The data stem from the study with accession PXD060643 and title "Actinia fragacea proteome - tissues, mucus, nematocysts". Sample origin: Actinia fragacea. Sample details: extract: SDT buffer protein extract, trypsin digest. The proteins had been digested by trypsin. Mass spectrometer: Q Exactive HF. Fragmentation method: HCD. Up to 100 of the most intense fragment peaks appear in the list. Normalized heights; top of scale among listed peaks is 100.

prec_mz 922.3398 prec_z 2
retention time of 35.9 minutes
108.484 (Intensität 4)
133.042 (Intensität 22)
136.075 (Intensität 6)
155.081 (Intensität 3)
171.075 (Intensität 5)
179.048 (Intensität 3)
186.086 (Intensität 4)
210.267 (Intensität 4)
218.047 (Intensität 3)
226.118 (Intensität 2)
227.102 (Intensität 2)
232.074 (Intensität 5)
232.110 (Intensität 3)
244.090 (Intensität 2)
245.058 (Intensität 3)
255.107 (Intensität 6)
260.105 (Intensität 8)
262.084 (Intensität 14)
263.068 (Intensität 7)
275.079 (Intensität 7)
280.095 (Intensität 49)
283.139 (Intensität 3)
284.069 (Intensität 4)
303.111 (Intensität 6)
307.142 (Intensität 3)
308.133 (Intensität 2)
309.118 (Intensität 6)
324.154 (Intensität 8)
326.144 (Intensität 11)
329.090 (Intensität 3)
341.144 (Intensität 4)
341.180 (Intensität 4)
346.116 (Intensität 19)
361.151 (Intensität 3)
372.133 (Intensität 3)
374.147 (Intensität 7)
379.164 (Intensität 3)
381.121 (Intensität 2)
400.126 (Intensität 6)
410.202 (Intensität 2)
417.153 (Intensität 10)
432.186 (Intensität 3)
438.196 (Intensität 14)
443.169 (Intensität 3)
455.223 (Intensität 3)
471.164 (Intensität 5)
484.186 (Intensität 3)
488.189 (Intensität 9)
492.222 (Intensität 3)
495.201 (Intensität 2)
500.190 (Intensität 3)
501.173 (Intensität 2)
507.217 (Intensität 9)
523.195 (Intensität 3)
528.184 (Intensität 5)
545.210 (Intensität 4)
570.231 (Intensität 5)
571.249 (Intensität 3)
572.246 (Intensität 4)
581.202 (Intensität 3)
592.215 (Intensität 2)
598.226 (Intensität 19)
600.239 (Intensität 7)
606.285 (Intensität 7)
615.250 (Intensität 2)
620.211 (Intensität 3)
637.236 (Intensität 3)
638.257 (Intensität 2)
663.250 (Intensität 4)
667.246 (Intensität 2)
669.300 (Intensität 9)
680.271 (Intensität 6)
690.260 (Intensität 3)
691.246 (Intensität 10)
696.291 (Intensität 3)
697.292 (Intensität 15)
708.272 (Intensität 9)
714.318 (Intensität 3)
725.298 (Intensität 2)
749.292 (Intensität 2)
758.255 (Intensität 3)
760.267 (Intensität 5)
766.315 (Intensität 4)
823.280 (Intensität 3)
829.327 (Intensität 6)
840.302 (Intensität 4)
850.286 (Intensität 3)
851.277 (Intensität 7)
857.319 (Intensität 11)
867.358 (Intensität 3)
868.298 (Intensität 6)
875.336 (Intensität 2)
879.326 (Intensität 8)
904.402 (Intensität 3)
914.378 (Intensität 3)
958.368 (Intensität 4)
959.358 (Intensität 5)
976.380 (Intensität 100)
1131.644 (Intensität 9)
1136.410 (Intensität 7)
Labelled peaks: 280.095 [y2 +C(cam)T], 379.164 [y3 +V], 879.326 [y7], 976.380 [y8 +P], 1136.410 [y9 +C(cam)], 186.086 [b2 +AN], 346.116 [b3 +C(cam)], 417.153 [b4 +A], 488.189 [b5 +A], 545.210 [b6 +G], 708.272 [b7 +Y], 868.298 [b8 +C(cam)], 262.084 [y2-18], 361.151 [y3-18], 958.368 [y8-18], 959.358 [y8-17], 329.090 [b3-17], 400.126 [b4-17], 471.164 [b5-17], 528.184 [b6-17], 690.260 [b7-18], 691.246 [b7-17], 850.286 [b8-18], 851.277 [b8-17], 840.302 [a8], 227.102 [int PE], 232.074 [int C(cam)A], 232.110 [int C(cam)V-28], 244.090 [int EN], 260.105 [int C(cam)V], 275.079 [int NC(cam)], 303.111 [int C(cam)AA], 324.154 [int PPE], 341.144 [int PEN], 374.147 [int NC(cam)V], 381.121 [int GYC(cam)], 438.196 [int PPEN], 484.186 [int C(cam)PPE], 501.173 [int PENC(cam)], 598.226 [int PPENC(cam)], 600.239 [int PENC(cam)V], 697.292 [int PPENC(cam)V], 760.267 [int PENC(cam)VC(cam)], 133.042 [immonium C(cam)], 136.075 [immonium Y]
Suggested sequence: ANC(cam)AAGYC(cam)PPENC(cam)VC(cam)T, probability 98%
Mods: carbamidomethylation on C3, carbamidomethylation on C8, carbamidomethylation on C13 and carbamidomethylation on C15; Monoisotopic mass: 1842.6794 Da; Error: -7.8 ppm; Protein match: Acidic mammalian chitinase-like (LOC116305530, A0A6P8IZG9); Residues: 742-757; Neutral mass: 1842.665 Da